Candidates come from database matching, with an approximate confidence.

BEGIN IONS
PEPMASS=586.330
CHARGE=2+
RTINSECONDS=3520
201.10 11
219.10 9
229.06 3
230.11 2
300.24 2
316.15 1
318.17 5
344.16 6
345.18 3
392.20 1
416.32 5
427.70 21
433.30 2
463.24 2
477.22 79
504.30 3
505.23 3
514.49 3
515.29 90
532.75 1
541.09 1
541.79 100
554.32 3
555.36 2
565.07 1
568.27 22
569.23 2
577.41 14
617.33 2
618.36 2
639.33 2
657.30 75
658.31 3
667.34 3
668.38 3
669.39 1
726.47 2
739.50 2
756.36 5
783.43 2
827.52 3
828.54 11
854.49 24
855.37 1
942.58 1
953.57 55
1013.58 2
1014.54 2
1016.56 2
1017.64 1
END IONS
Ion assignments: y2-H2O = 201.10 | y2 = 219.10 | y3 = 318.17 | b2 = 416.32 | b3 = 515.29 | p-H2O^2 = 577.41 | y8 = 657.30 | y8+i = 658.31 | b6 = 726.47 | y9 = 756.36 | b7 = 783.43 | b8 = 854.49 | b8+i = 855.37 | b9 = 953.57
Suggested sequence: (tmt)-SVVPGGGAVEA
Conf.: 0.99
Mods: a TMT 6/10/11-plex tag on the N-terminus
Theoretical neutral mass: 1170.6447 Da
Bond coverage: 6 of 10
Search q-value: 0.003
Source protein: T-complex protein 1 subunit alpha (TCP1, P17987)
Residues: 407-417
Taxon: Homo sapiens
Measured neutral mass: 1170.645 Da
Cleavage: one end was not made by the enzyme

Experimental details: The sample derives from Homo sapiens. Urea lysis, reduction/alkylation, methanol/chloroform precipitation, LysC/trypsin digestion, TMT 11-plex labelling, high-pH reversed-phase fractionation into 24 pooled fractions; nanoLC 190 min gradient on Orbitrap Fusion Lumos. Recorded for this sample: run type: fraction series; strain: Jurkat; material: cells; health: T-cell acute lymphoblastic leukemia cell line; time: 4 hours; tmt channels: vehicle (DMSO) x3, ALV1 1 µM, ALV2 1 µM; fraction: 5. Proteolysis was carried out with trypsin. MS2 spectra: CID, acquired on Orbitrap Fusion Lumos. The fragment scans are low resolution (about ±0.5 m/z).